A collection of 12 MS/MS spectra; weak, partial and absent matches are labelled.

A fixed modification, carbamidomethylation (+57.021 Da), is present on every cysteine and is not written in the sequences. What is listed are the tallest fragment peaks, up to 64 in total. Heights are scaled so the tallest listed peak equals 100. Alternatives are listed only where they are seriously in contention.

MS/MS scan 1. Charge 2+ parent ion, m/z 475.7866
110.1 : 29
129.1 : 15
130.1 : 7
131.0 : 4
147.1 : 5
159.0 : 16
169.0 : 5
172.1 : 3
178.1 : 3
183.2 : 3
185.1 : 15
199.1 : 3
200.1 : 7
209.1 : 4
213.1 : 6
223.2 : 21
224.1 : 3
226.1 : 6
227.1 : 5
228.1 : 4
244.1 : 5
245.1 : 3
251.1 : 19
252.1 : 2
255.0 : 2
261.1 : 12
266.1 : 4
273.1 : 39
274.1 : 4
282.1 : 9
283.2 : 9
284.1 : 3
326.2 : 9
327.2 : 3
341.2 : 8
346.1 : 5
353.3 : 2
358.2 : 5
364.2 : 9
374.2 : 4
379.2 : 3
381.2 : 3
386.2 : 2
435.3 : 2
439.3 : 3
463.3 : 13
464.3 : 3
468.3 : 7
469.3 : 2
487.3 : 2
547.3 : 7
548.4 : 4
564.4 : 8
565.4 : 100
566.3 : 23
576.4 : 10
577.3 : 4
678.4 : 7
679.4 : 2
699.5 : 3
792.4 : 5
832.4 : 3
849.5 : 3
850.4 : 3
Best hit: TGNIPALVR[Label:13C(6)15N(4)], probability 99%
Species: Homo sapiens | Neutral mass: 949.559 Da
Assigned peaks: 185.1 y1 +R[Label:13C(6)15N(4)], 284.1 y2 +V, 468.3 y4 +AL, 565.4 y5 +P, 678.4 y6 +I, 792.4 y7 +N, 849.5 y8 +G, 159.0 b2 +TG, 273.1 b3 +N, 386.2 b4 +I, 266.1 y2-H2O, 547.3 y5-H2O, 255.0 b3-H2O, 358.2 a4, 469.3 y4 13C, 566.3 y5 13C, 679.4 y6 13C

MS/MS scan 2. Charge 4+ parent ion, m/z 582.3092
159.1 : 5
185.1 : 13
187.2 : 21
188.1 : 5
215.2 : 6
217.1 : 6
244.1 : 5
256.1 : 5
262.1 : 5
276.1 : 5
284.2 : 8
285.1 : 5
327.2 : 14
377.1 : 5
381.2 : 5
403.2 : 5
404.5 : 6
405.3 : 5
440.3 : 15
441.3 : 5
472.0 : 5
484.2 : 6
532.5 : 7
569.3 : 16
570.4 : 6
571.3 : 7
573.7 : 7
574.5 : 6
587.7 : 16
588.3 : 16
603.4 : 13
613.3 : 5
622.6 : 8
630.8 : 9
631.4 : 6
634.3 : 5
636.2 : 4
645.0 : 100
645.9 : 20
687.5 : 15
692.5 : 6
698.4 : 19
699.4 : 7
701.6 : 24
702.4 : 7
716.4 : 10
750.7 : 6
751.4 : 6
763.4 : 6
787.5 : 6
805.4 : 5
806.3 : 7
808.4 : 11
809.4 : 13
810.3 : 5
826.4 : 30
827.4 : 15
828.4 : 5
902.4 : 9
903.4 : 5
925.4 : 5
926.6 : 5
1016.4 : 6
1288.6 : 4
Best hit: FAGAHLR[Label:13C(6)15N(4)]PEGQNLVQEELAAR[Label:13C(6)15N(4)], probability 99%
Species: Homo sapiens | Neutral mass: 2325.208 Da
Assigned peaks: 185.1 y1 +R[Label:13C(6)15N(4)], 256.1 y2 +A, 327.2 y3 +A, 440.3 y4 +L, 569.3 y5 +E, 698.4 y6 +E, 826.4 y7 +Q, 925.4 y8 +V, 276.1 b3 +FAG, 484.2 b5 +AH, 763.4 b7 +LR[Label:13C(6)15N(4)], 587.7 b11²⁺, 1288.6 b12 +N, 645.0 b12²⁺, 701.6 b13²⁺ +L, 808.4 y7-H2O, 809.4 y7-NH3, 441.3 y4 13C, 570.4 y5 13C, 699.4 y6 13C, 810.3 y7-NH3 13C, 827.4 y7 13C

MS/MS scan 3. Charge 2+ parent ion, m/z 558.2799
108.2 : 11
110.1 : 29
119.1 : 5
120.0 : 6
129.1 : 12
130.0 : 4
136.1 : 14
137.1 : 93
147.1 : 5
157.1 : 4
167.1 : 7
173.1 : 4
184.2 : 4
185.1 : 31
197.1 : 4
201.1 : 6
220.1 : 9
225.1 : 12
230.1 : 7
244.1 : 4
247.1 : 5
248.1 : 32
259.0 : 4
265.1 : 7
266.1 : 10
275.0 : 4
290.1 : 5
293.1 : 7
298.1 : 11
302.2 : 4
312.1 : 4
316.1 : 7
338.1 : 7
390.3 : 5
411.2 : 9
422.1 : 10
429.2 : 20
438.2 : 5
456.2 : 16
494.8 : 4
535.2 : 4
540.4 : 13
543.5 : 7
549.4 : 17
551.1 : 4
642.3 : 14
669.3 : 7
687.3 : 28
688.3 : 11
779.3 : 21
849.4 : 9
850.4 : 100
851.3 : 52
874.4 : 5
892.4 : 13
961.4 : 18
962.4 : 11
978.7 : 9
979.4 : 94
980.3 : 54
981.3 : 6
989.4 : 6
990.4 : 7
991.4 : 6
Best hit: K[Label:13C(6)15N(2)]EYEEIMR[Label:13C(6)15N(4)], probability 99%
Species: Homo sapiens | Neutral mass: 1114.545 Da
Assigned peaks: 185.1 y1 +R[Label:13C(6)15N(4)], 316.1 y2 +M, 850.4 y6, 979.4 y7 +E, 266.1 b2 +K[Label:13C(6)15N(2)]E, 167.1 y1-H2O, 298.1 y2-H2O, 961.4 y7-H2O, 248.1 b2-H2O, 411.2 b3-H2O or y3-H2O, 429.2 b3 or y3, 540.4 y4-H2O or b4-H2O, 687.3 y5 or b5, 549.4 parent-H2O²⁺, 136.1 imm(Y), 851.3 y6 13C, 980.3 y7 13C

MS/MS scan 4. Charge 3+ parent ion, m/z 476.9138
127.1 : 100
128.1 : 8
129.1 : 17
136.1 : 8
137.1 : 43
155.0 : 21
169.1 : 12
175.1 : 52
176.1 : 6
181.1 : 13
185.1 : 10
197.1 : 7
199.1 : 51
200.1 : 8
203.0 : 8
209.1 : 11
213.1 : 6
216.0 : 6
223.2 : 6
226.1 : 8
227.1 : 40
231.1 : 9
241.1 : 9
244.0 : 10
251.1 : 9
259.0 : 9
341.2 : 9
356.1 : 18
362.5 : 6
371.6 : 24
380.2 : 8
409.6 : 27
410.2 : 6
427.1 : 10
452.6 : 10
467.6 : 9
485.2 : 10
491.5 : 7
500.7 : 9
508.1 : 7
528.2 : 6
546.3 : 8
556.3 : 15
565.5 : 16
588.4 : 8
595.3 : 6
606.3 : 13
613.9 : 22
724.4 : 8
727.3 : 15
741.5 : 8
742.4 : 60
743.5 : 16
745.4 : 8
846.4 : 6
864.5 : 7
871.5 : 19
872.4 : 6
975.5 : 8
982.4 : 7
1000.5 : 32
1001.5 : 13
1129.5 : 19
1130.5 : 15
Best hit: AMPEEEPVR[Label:13C(6)15N(4)]GPAK[Label:13C(6)15N(2)], probability 99%
Species: Homo sapiens | Neutral mass: 1427.720 Da
Assigned peaks: 155.0 y1 +K[Label:13C(6)15N(2)], 226.1 y2 +A, 380.2 y4 +GP, 546.3 y5 +R[Label:13C(6)15N(4)], 216.0 y6³⁺ +V, 742.4 y7 +P, 871.5 y8 +E, 1000.5 y9 +E, 500.7 y9²⁺, 1129.5 y10 +E, 565.5 y10²⁺, 613.9 y11²⁺ +P, 409.6 y11³⁺, 203.0 b2 +AM, 137.1 y1-H2O, 209.1 y2-NH3, 528.2 y5-H2O, 982.4 y9-H2O, 556.3 y10-H2O²⁺, 185.1 b2-H2O, 175.1 a2, 743.5 y7 13C, 872.4 y8 13C, 1001.5 y9 13C, 1130.5 y10 13C

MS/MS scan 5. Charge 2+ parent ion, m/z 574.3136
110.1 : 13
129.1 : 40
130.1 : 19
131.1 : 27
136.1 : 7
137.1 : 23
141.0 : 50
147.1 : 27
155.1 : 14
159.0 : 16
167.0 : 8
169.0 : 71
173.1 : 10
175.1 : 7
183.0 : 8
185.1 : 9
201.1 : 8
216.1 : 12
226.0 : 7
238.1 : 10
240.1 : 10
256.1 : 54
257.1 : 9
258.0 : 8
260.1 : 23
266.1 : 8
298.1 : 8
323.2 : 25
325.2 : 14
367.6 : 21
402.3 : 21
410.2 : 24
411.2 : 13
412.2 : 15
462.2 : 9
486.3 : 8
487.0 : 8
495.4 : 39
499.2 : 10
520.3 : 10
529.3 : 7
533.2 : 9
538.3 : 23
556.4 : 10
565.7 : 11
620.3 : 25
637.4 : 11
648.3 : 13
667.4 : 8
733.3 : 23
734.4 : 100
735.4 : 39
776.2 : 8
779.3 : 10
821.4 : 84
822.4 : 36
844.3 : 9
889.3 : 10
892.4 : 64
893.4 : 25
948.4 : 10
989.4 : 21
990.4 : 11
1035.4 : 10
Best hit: SAPASPVQSPAK[Label:13C(6)15N(2)], probability 99%
Species: Homo sapiens | Neutral mass: 1146.613 Da
Assigned peaks: 155.1 y1 +K[Label:13C(6)15N(2)], 226.0 y2 +A, 323.2 y3 +P, 410.2 y4 +S, 538.3 y5 +Q, 637.4 y6 +V, 734.4 y7 +P, 821.4 y8 +S, 892.4 y9 +A, 989.4 y10 +P, 495.4 y10²⁺, 159.0 b2 +SA, 256.1 b3 +P, 137.1 y1-H2O, 520.3 y5-H2O, 620.3 y6-NH3, 486.3 y10-H2O²⁺, 141.0 b2-H2O, 238.1 b3-H2O, 131.1 a2, 735.4 y7 13C, 822.4 y8 13C, 893.4 y9 13C, 990.4 y10 13C

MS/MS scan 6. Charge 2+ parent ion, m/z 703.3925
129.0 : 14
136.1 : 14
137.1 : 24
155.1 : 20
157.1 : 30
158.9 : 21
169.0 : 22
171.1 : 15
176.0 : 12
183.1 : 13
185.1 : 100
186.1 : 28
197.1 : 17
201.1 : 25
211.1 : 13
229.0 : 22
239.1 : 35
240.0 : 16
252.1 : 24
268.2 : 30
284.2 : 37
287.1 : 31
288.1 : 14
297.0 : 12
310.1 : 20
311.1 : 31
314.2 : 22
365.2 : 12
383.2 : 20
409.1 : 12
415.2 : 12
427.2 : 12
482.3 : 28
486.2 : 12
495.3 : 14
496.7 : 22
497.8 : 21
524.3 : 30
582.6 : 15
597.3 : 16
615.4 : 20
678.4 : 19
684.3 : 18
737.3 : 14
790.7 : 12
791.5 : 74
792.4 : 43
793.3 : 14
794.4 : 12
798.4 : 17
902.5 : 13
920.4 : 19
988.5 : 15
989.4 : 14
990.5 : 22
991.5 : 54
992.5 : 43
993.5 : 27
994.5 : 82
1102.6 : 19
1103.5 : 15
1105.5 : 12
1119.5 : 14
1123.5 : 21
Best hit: TGQQAEPLVVDLK[Label:13C(6)15N(2)], probability 99%
Species: Homo sapiens | Neutral mass: 1404.770 Da
Assigned peaks: 155.1 y1 +K[Label:13C(6)15N(2)], 268.2 y2 +L, 383.2 y3 +D, 482.3 y4 +V, 791.5 y7 +PLV, 920.4 y8 +E, 991.5 y9 +A, 1119.5 y10 +Q, 158.9 b2 +TG, 287.1 b3 +Q, 415.2 b4 +Q, 486.2 b5 +A, 137.1 y1-H2O, 365.2 y3-H2O, 1102.6 y10-NH3, 597.3 b6-H2O, 792.4 y7 13C, 992.5 y9 13C, 1103.5 y10-NH3 13C

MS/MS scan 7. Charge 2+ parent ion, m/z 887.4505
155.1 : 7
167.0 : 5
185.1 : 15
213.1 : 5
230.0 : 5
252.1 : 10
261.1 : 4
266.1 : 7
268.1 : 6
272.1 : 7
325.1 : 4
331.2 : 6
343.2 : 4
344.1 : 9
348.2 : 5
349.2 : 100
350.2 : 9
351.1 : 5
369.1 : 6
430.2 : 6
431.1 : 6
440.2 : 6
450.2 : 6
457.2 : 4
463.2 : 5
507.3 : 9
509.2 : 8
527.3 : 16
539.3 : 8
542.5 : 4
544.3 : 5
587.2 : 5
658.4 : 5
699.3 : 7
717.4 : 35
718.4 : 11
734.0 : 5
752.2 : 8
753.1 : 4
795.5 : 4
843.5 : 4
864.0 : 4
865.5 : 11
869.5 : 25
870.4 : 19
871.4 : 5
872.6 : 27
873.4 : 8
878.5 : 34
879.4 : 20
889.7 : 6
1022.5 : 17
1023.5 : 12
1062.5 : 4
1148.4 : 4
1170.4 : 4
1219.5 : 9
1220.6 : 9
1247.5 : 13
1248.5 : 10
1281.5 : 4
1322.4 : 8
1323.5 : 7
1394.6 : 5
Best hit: SPSWQR[Label:13C(6)15N(4)]PNQGVPSTGR[Label:13C(6)15N(4)], probability 99%
Species: Homo sapiens | Neutral mass: 1772.886 Da
Assigned peaks: 343.2 y3 +TGR[Label:13C(6)15N(4)], 527.3 y5 +PS, 463.2 y9²⁺, 1022.5 y10 +P, 272.1 b3 +SPS, 1148.4 b10, 1247.5 b11 +V, 325.1 y3-H2O, 509.2 y5-H2O, 440.2 b4-H2O, 1219.5 a11, 185.1 y1 or b2, 752.2 b6 or y13²⁺, 878.5 parent-H2O²⁺, 1023.5 y10 13C, 1248.5 b11 13C

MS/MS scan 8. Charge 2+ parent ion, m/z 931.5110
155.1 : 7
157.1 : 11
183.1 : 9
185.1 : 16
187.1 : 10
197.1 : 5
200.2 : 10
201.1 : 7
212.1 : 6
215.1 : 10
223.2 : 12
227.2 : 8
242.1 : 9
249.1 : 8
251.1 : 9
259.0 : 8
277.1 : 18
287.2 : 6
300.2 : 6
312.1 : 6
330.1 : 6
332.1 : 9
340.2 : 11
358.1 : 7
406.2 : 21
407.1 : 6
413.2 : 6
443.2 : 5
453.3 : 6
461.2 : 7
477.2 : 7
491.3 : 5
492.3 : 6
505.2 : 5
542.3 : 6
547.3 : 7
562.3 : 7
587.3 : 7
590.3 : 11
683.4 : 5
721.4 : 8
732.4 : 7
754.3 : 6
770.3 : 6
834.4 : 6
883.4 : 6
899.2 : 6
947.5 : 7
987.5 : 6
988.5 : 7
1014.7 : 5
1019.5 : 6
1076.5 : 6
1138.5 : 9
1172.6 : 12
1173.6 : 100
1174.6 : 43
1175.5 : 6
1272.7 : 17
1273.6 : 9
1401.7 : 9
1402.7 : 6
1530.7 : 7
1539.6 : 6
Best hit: ALFEEVPELLTEAEK[Label:13C(6)15N(2)]K[Label:13C(6)15N(2)], probability 99%
Species: Homo sapiens | Neutral mass: 1861.007 Da
Assigned peaks: 155.1 y1 +K[Label:13C(6)15N(2)], 491.3 y4 +AEK[Label:13C(6)15N(2)], 721.4 y6 +TE, 834.4 y7 +L, 947.5 y8 +L, 1076.5 y9 +E, 1173.6 y10 +P, 587.3 y10²⁺, 1272.7 y11 +V, 1401.7 y12 +E, 1530.7 y13 +E, 185.1 b2 +AL, 332.1 b3 +F, 461.2 b4 +E, 590.3 b5 +E, 443.2 b4-H2O, 157.1 a2, 562.3 a5, 1174.6 y10 13C, 1273.6 y11 13C, 1402.7 y12 13C

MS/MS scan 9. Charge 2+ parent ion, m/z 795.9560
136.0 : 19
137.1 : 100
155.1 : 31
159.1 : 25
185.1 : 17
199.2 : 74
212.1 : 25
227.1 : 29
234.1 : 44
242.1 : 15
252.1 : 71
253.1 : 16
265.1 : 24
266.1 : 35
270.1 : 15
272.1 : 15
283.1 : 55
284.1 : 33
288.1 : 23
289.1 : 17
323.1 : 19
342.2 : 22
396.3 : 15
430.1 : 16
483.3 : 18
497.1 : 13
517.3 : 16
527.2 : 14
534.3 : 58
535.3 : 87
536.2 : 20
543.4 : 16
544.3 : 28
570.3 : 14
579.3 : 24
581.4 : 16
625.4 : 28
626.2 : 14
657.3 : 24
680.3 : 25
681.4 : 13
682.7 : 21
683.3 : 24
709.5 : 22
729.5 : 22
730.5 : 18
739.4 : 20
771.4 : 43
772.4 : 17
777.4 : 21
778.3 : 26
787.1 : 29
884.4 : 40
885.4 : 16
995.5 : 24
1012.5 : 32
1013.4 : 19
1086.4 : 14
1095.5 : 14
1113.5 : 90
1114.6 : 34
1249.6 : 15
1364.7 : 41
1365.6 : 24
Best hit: IIDK[Label:13C(6)15N(2)]TQLNSSSLQK[Label:13C(6)15N(2)], probability 99%
Species: Homo sapiens | Neutral mass: 1589.897 Da
Assigned peaks: 155.1 y1 +K[Label:13C(6)15N(2)], 283.1 y2 +Q, 396.3 y3 +L, 483.3 y4 +S, 570.3 y5 +S, 657.3 y6 +S, 771.4 y7 +N, 884.4 y8 +L, 1012.5 y9 +Q, 1113.5 y10 +T, 1249.6 y11 +K[Label:13C(6)15N(2)], 625.4 y11²⁺, 1364.7 y12 +D, 739.4 y13²⁺ +I, 227.1 b2 +II, 342.2 b3 +D, 579.3 b5 +K[Label:13C(6)15N(2)]T, 137.1 y1-H2O, 265.1 y2-H2O, 266.1 y2-NH3, 995.5 y9-NH3, 1095.5 y10-H2O, 199.2 a2, 787.1 parent-H2O²⁺, 772.4 y7 13C, 885.4 y8 13C, 1013.4 y9 13C, 1114.6 y10 13C, 1365.6 y12 13C

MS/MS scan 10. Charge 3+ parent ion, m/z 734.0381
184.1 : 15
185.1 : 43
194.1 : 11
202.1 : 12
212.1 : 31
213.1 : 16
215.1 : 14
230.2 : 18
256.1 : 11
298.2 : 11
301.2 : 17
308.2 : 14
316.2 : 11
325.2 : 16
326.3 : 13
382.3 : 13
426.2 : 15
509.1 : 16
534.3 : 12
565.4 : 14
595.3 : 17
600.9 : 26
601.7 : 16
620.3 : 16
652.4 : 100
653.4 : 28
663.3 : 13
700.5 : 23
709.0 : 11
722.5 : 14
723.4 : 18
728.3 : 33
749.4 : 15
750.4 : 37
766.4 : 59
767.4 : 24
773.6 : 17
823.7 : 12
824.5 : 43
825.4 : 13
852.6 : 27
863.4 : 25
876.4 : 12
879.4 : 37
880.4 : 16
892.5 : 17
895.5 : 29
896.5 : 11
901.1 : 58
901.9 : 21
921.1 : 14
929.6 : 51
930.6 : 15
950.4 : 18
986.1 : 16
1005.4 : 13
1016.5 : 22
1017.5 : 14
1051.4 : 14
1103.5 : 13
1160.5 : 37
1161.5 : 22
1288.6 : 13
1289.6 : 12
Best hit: QTLGPGTEQQGSHLNPEQLR[Label:13C(6)15N(4)], probability 99%
Species: Homo sapiens | Neutral mass: 2199.092 Da
Assigned peaks: 185.1 y1 +R[Label:13C(6)15N(4)], 298.2 y2 +L, 426.2 y3 +Q, 652.4 y5 +PE, 766.4 y6 +N, 879.4 y7 +L, 1016.5 y8 +H, 1103.5 y9 +S, 1160.5 y10 +G, 1288.6 y11 +Q, 773.6 y13²⁺ +EQ, 852.6 y15²⁺ +GT, 901.1 y16²⁺ +P, 929.6 y17²⁺ +G, 620.3 y17³⁺, 986.1 y18²⁺ +L, 230.2 b2 +QT, 212.1 b2-H2O, 325.2 b3-H2O, 202.1 a2, 709.0 y12²⁺ or b14-H2O²⁺, 823.7 b16²⁺ or y14²⁺, 728.3 parent-H2O³⁺, 653.4 y5 13C, 880.4 y7 13C, 1017.5 y8 13C, 1161.5 y10 13C, 1289.6 y11 13C

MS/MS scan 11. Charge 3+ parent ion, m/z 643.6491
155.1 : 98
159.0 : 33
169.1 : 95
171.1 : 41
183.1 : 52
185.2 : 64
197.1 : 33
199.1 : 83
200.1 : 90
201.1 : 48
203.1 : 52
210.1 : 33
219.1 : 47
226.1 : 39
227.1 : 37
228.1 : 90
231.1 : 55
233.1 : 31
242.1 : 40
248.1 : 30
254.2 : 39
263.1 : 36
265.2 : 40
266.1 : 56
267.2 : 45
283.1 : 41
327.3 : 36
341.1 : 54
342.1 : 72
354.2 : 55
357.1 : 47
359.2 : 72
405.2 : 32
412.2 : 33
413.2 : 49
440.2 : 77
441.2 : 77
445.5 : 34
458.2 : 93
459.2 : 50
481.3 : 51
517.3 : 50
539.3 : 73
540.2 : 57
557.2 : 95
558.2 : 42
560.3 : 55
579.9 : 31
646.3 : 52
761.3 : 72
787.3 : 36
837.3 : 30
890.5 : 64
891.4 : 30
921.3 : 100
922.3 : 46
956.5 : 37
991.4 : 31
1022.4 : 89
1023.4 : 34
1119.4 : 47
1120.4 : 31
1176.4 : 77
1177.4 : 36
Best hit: QVMVVPVGPTCDEYAQK[Label:13C(6)15N(2)], probability 99%
Species: Homo sapiens | Neutral mass: 1927.925 Da
Assigned peaks: 155.1 y1 +K[Label:13C(6)15N(2)], 283.1 y2 +Q, 354.2 y3 +A, 517.3 y4 +Y, 646.3 y5 +E, 761.3 y6 +D, 921.3 y7 +C, 1022.4 y8 +T, 1119.4 y9 +P, 560.3 y9²⁺, 1176.4 y10 +G, 228.1 b2 +QV, 359.2 b3 +M, 458.2 b4 +V, 557.2 b5 +V, 265.2 y2-H2O, 200.1 a2, 558.2 b5 13C, 922.3 y7 13C, 1023.4 y8 13C, 1120.4 y9 13C, 1177.4 y10 13C

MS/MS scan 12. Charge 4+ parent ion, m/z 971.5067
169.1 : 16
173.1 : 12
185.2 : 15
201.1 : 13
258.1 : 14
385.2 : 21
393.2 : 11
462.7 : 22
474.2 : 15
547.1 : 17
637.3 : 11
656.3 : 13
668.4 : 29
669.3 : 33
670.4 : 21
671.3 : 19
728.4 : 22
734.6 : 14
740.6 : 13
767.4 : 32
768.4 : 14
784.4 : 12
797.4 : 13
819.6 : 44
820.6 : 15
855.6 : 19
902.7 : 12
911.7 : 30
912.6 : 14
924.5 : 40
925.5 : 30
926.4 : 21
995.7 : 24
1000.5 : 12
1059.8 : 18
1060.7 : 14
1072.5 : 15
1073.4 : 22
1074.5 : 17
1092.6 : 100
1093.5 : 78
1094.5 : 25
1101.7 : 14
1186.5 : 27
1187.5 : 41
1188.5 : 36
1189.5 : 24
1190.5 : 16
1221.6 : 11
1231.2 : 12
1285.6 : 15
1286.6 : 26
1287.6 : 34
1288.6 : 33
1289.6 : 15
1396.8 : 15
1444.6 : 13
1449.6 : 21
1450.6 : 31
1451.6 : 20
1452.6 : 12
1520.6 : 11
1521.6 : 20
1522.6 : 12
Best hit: unassigned
Neutral mass: 3881.998 Da

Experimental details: Derived from Homo sapiens. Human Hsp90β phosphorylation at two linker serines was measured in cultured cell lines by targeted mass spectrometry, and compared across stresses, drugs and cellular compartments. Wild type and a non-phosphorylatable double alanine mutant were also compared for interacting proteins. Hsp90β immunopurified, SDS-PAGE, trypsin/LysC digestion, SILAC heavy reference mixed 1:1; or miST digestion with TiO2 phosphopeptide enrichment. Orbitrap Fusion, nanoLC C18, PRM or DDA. The measurements were made on Orbitrap Fusion. Fragment masses are of low resolution, good to about 0.5 m/z.